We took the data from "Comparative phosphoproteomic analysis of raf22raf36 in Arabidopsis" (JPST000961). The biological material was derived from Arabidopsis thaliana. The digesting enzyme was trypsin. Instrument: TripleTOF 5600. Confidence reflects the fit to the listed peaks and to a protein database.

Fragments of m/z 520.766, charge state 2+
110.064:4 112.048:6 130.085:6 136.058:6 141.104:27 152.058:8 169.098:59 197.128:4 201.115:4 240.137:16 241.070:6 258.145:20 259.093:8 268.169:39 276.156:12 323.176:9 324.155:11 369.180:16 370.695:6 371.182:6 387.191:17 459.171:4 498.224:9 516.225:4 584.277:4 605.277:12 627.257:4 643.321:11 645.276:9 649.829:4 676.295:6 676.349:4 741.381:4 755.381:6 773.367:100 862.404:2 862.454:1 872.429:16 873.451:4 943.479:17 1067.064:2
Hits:
  PAVPAAEEEK [99%]
Modifications: none
Formula: C45H73N11O17
Monoisotopic mass: 1039.5186 Da
Explained intensity: 75%
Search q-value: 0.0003
Measured neutral mass: 1039.517 Da
Peaks accounted for: 773.37 [y7], 169.10 [b2], 268.17 [b3], 141.10 [a2], 258.15 [y2-H2O], 943.48 [y9], 387.19 [y7++], 369.18 [int. PAAE], 240.14 [int. PAA], 872.43 [y8], 605.28 [y5], 276.16 [y2], 498.22 [int. PAAEE], 259.09 [int. EE], 130.09 [y1-NH3], 197.13 [int. VP], 459.17 [int. AEEE], 516.23 [y4-H2O]